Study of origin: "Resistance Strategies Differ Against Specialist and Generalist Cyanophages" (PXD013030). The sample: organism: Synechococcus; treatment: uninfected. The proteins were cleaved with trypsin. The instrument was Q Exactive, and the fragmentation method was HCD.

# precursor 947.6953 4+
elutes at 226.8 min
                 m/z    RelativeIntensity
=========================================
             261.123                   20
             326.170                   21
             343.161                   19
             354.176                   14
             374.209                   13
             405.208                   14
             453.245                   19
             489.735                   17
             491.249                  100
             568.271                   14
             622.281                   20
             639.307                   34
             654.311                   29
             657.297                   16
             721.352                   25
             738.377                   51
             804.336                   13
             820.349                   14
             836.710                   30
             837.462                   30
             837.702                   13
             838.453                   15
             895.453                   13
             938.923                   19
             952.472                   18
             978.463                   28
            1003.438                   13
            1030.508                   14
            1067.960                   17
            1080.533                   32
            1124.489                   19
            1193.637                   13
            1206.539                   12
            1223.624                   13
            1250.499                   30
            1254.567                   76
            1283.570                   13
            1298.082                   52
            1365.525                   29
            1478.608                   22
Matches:
* [Carbamidomethyl]-AGPAVDAVVDQISPYLEEGDLLIDGGNSDYHDTER | 0.70
* another sequence or form | 0.30
Measured neutral mass: 3786.752 Da
Matched peaks: int. PY 261.123, int. VDQ 343.161, b4 354.176, int. PYL 374.209, y3 405.208, b5 453.245, b6 568.271, b7 639.307, y5 657.297, b8 738.377, y6 820.349, y22+++ 836.710, y17++ 938.923, b10 952.472, y18++ 1003.438, y19++ 1067.960, b11 1080.533, y20++ 1124.489, y11 1250.499, y22++ 1254.567, y23++ 1298.082, y12 1365.525, y13 1478.608